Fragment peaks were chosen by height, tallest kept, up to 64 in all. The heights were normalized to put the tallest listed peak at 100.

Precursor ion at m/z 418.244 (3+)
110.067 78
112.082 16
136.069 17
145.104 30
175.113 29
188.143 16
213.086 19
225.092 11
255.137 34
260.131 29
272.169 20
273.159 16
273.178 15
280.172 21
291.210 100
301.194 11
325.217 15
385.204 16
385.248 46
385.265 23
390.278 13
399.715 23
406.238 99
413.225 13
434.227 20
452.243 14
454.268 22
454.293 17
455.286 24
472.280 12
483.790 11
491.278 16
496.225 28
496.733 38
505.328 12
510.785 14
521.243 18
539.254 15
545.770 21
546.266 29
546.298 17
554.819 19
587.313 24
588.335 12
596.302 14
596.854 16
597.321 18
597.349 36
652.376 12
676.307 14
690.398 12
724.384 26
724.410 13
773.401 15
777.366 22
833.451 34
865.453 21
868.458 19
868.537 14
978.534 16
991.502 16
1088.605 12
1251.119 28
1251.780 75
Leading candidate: (itraq4)-QNLRPDIPR [more likely than not]
Precursor neutral mass: 1251.710 Da
Peak labels:
110.067 78 n/a
112.082 16 n/a
136.069 17 n/a
145.104 30 n/a
175.113 29 n/a
188.143 16 n/a
213.086 19 n/a
225.092 11 n/a
255.137 34 n/a
260.131 29 n/a
272.169 20 y2
273.159 16 n/a
273.178 15 n/a
280.172 21 n/a
291.210 100 n/a
301.194 11 n/a
325.217 15 n/a
385.204 16 n/a
385.248 46 y3
385.265 23 n/a
390.278 13 n/a
399.715 23 n/a
406.238 99 n/a
413.225 13 n/a
434.227 20 n/a
452.243 14 n/a
454.268 22 n/a
454.293 17 n/a
455.286 24 n/a
472.280 12 n/a
483.790 11 n/a
491.278 16 b7^2
496.225 28 n/a
496.733 38 n/a
505.328 12 n/a
510.785 14 n/a
521.243 18 n/a
539.254 15 n/a
545.770 21 n/a
546.266 29 n/a
546.298 17 n/a
554.819 19 n/a
587.313 24 n/a
588.335 12 n/a
596.302 14 n/a
596.854 16 n/a
597.321 18 n/a
597.349 36 n/a
652.376 12 n/a
676.307 14 n/a
690.398 12 n/a
724.384 26 n/a
724.410 13 n/a
773.401 15 n/a
777.366 22 n/a
833.451 34 n/a
865.453 21 n/a
868.458 19 b6
868.537 14 n/a
978.534 16 n/a
991.502 16 n/a
1088.605 12 n/a
1251.119 28 n/a
1251.780 75 n/a

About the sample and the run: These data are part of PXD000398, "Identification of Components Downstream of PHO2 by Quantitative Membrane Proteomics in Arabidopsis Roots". The origin of the sample is Arabidopsis thaliana. Sample conditions: material: root; fraction: SCX fraction 48. The peptides come from proteins digested with trypsin. The peptides were measured on TripleTOF 5600.